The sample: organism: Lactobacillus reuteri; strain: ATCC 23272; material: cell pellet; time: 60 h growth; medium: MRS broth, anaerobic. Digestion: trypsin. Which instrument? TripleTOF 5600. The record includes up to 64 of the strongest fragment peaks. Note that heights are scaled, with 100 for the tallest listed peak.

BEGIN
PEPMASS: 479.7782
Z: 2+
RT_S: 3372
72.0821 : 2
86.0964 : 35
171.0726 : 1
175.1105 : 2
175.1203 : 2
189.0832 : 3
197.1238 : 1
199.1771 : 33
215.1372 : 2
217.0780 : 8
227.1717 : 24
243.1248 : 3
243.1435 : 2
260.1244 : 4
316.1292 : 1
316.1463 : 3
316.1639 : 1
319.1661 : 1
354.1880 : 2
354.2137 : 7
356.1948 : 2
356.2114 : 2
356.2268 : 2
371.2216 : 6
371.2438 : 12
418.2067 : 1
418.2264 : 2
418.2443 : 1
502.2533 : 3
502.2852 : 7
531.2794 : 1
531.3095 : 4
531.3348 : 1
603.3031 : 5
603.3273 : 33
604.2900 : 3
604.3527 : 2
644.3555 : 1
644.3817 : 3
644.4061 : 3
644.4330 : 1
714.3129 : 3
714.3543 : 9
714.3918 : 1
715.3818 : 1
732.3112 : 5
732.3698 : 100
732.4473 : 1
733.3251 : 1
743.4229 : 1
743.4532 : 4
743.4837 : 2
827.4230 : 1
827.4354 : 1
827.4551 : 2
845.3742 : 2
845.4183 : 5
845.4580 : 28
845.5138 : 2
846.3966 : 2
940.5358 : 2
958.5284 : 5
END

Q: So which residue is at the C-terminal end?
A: Arginine, i.e. R.

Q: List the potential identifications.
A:
* ILETMPVR, 99%

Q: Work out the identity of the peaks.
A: 72.0821 [V immonium]; 86.0964 [L/I immonium]; 175.1203 [y1]; 199.1771 [a2]; 227.1717 [b2]; 243.1248 [y4-NH3²⁺]; 354.2137 [y3-NH3]; 356.2114 [b3]; 371.2438 [y3]; 502.2852 [y4]; 603.3273 [y5]; 714.3543 [y6-H2O]; 732.3698 [y6]; 827.4354 [y7-H2O]; 845.4580 [y7]; 958.5284 [precursor]
Likely co-fragmented peptide: SEVLIVDGK/2 at m/z 480.28, with 217.0780 [b2]; 316.1463 [b3]; 319.1661 [y3]; 418.2264 [y4]; 531.3095 [y5]; 644.4061 [y6]